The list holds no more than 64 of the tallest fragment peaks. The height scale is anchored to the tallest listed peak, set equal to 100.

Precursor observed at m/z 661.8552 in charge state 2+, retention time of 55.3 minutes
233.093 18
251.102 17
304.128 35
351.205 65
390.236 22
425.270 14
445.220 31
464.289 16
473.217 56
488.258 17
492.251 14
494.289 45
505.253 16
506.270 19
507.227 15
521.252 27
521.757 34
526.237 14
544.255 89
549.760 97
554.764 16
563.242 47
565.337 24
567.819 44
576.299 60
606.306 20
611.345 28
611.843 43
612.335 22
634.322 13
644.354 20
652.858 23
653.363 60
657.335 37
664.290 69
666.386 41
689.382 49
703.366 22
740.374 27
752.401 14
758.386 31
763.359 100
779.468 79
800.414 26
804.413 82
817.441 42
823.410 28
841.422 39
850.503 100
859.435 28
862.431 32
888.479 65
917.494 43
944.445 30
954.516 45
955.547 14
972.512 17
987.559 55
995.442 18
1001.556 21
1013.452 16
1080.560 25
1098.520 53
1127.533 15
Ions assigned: 390.236 y4, 505.253 y5 +D, 576.299 y6 +A, 689.382 y7 +I, 817.441 y8 +Q, 888.479 y9 +A, 1001.556 y10 +L, 251.102 b2 +YS, 506.270 b5 +ALA, 634.322 b6 +Q, 233.093 b2-18, 304.128 b3-18, 488.258 b5-18, 800.414 b8-18, 652.858 prec-18^2
Potential peptides:
* YSALAQIADSVGK (prob. 0.99)
Modified residues: none; Intensity explained: 19%; Cleavages seen: 8 of 12; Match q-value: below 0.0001
Probable second peptide in the scan: EIYITVDDINK, charge 2, m/z 661.85; its peaks: 703.366 y6, 804.413 y7, 917.494 y8, 1080.560 y9

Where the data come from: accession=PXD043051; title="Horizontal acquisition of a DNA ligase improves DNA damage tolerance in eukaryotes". The sample was taken from Adineta vaga. Conditions of this sample: material: whole animal soluble protein extract. Protein cleavage by trypsin. The mass spectrometer was timsTOF Pro.